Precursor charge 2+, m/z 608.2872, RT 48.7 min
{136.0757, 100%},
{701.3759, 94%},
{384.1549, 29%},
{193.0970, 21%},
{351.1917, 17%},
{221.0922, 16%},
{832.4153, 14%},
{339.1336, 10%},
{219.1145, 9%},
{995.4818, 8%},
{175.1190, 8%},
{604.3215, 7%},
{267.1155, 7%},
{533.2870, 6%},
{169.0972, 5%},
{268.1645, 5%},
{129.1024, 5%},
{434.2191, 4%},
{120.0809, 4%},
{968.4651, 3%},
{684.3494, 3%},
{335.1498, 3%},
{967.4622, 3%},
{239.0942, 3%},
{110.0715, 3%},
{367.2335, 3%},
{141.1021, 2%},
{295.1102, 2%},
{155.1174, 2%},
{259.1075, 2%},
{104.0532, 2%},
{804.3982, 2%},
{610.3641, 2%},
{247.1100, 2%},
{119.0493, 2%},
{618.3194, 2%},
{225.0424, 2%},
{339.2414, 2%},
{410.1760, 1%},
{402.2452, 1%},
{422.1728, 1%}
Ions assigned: 175.12 [y1], 335.15 [y2], 434.22 [y3], 533.29 [y4], 604.32 [y5], 701.38 [y6], 351.19 [y6^2], 832.42 [y7], 995.48 [y8], 221.09 [b2], 384.15 [b3], 684.35 [y6-NH3], 193.10 [a2], 141.10 [internal PA-CO], 169.10 [internal PA], 267.12 [internal YM-CO], 268.16 [internal PAV], 295.11 [internal YM], 367.23 [internal PAVV], 104.05 [Imm-M], 136.08 [Imm-Y]
Candidates:
1. GYYMPAVVC(+57.02)R 99%
Modified residues: carbamidomethylation on C9
Molecular formula: C54H82N14O14S2
Precursor error: +1.8 ppm
Explained intensity: 86%
Bond coverage: 8 of 9
Species: Felis catus
Observed mass: 1214.560 Da

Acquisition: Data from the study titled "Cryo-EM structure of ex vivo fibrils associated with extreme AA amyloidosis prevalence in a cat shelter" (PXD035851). The specimen is from Felis catus. Sample details: strain: domestic short hair; material: kidney; health: AA amyloidosis with renal failure; setting: animal shelter. Proteins were proteolysed with trypsin. Acquisition details: instrument Q Exactive, fragmentation HCD.